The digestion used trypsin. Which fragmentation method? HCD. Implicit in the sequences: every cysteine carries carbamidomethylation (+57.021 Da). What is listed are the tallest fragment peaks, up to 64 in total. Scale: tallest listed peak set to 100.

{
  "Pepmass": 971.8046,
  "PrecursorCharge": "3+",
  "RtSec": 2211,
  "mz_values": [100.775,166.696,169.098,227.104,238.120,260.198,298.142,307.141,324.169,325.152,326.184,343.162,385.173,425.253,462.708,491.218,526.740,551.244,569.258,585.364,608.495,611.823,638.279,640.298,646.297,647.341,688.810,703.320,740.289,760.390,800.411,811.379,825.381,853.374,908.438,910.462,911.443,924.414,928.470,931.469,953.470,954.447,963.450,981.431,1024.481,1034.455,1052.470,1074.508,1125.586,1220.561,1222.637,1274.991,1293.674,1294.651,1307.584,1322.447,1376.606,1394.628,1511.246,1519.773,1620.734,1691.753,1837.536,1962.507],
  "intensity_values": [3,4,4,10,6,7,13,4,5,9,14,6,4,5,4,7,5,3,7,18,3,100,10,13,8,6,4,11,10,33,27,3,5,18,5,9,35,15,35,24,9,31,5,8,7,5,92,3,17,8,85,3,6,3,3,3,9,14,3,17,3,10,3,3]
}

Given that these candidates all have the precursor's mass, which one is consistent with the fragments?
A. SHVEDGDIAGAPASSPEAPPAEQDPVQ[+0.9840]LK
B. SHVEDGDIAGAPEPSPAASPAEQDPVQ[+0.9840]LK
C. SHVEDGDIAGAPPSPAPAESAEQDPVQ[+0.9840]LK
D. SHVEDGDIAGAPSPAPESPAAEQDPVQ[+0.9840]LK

Option A. How many b and y ions match? 24 for A, 14 for B, 13 for C and 13 for D.

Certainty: 98%
Ion assignments: internal AP = 169.098; internal PE = 227.104; y2 = 260.198; internal PEA = 298.142; b3 = 324.169; internal PASS = 343.162; internal SPEA = 385.173; b9(2+) = 462.708; b10(2+) = 491.218; b11(2+) = 526.740; internal PASSPE = 569.258; y5 = 585.364; y11(2+) = 611.823; internal PPAEQD = 638.279; y12(2+) = 647.341; b15-H2O(2+) = 688.810; b7 = 740.289; y14(2+) = 760.390; a8 = 825.381; b8 = 853.374; b9 = 924.414; y18(2+) = 931.469; b10 = 981.431; a11 = 1024.481; b11-H2O = 1034.455; b11 = 1052.470; y10 = 1125.586; b13 = 1220.561; y11 = 1222.637; y12 = 1293.674; b14 = 1307.584; b15-H2O = 1376.606; b15 = 1394.628; y14 = 1519.773; b17 = 1620.734; b18 = 1691.753